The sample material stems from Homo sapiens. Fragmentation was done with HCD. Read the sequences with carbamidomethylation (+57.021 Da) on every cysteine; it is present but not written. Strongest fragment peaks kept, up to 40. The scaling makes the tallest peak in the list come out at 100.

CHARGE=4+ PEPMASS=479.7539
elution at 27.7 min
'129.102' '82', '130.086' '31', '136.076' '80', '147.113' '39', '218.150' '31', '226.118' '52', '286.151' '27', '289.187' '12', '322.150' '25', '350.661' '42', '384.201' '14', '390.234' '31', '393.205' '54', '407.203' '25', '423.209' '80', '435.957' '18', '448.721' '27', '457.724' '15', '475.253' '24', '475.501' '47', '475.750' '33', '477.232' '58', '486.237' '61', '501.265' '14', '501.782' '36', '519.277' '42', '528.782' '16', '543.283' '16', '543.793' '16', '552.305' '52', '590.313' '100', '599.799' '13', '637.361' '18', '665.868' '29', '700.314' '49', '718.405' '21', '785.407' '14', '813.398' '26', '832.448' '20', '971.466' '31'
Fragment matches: 590.313: y6 | 129.102: y1-H2O | 423.209: b3 | 136.076: Imm-Y | 486.237: b9²⁺ | 477.232: b9-H2O²⁺ | 552.305: y11²⁺ | 700.314: b6 | 475.501: precursor-NH3⁴⁺ | 350.661: b6²⁺ | 519.277: y5 | 147.113: y1 | 501.782: y10²⁺ | 475.750: precursor-NH3⁴⁺+i | 390.234: y4 | 971.466: b9 | 130.086: y1-NH3 | 218.150: y2 | 665.868: y14²⁺ | 448.721: b8-H2O²⁺ | 286.151: b2 | 813.398: b7 | 407.203: b7²⁺ | 322.150: b5²⁺ | 475.253: precursor-H2O⁴⁺ | 718.405: y7 | 832.448: y8 | 637.361: y13²⁺ | 543.793: y11-NH3²⁺ | 457.724: b8²⁺ | 501.265: y5-H2O | 785.407: a7 | 599.799: b11²⁺ | 289.187: y3
First choice: ERHYGGLTGLNKAETAAK, confident
PTMs: none
Elemental formula: C82H134N26O27
Calculated mass: 1914.9912 Da
Precursor mass error: -2.4 ppm
Bonds covered: 16 of 17
Order not shown by the fragments: E1-R2